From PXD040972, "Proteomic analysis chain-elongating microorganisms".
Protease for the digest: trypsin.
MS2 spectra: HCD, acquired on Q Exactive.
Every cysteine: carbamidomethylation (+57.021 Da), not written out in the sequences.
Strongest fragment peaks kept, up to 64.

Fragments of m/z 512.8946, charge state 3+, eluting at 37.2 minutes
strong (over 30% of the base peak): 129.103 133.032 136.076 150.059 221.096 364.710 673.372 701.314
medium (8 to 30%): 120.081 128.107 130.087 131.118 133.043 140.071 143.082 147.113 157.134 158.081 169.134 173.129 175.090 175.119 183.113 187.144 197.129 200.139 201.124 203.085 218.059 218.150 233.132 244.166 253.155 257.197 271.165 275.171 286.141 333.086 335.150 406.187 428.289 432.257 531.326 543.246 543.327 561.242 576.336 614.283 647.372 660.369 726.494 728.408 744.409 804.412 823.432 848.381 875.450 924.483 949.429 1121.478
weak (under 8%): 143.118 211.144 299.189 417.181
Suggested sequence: AALCGDTFSAHACR, high, 99%
Modifications: only the fixed ones; Formula: C62H97N21O21S2; Monoisotopic mass: 1535.6609 Da; Precursor error: +0.7 ppm; Intensity explained: 20%; Observed mass: 1535.662 Da; Order taken from the database: L3-C4, G5-D6
Ions assigned: 701.314 [y6]; 120.081 [F immonium]; 406.187 [y3]; 543.246 [y4]; 614.283 [y5]; 175.119 [y1]; 848.381 [y7]; 133.043 [C(cam) immonium]; 143.082 [b2]; 949.429 [y8]; 1121.478 [y10]; 561.242 [y10 2+]; 335.150 [y2]